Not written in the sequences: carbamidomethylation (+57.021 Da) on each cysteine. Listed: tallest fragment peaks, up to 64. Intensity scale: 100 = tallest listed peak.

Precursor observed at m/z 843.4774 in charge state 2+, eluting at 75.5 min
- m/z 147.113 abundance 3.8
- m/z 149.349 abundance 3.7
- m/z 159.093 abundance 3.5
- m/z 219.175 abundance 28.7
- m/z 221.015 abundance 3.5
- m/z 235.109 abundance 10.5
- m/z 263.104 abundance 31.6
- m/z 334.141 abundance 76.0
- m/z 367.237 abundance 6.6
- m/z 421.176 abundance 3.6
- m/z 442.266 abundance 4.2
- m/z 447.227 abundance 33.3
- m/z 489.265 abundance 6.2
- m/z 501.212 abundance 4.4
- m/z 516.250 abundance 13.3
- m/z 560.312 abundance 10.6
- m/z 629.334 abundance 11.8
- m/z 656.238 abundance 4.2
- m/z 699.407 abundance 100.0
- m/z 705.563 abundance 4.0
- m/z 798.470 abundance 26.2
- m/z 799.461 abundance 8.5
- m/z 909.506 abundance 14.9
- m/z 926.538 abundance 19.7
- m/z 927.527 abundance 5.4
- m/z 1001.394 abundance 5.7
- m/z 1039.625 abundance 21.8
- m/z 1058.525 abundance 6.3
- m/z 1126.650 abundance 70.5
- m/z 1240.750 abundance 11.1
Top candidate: DFALLSLQVPLK(+27.99)DAK, high
Modifications: formylation on K12 | Chemical formula: C78H128N18O23 | Cleavages seen: 10 of 14 | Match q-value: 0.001 | Residues whose order the peaks leave open: D1-F2, P10-L11, K12-A14
Ion assignments: 147.11 [y1+], 235.11 [a2+], 263.10 [b2+], 334.14 [b3+], 367.24 [int(PLK(+27.99))], 442.27 [int(LSLQ)], 447.23 [b4+], 489.27 [y4+], 560.31 [b5+], 629.33 [b6-H2O+], 699.41 [y6+], 798.47 [y7+], 909.51 [y8-NH3+], 926.54 [y8+], 1039.63 [y9+], 1126.65 [y10+]

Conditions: The sample was sourced from Homo sapiens. The sample: material: laser-microdissected glomeruli (FFPE kidney biopsy); clinical group: dense deposit disease. Protease: trypsin.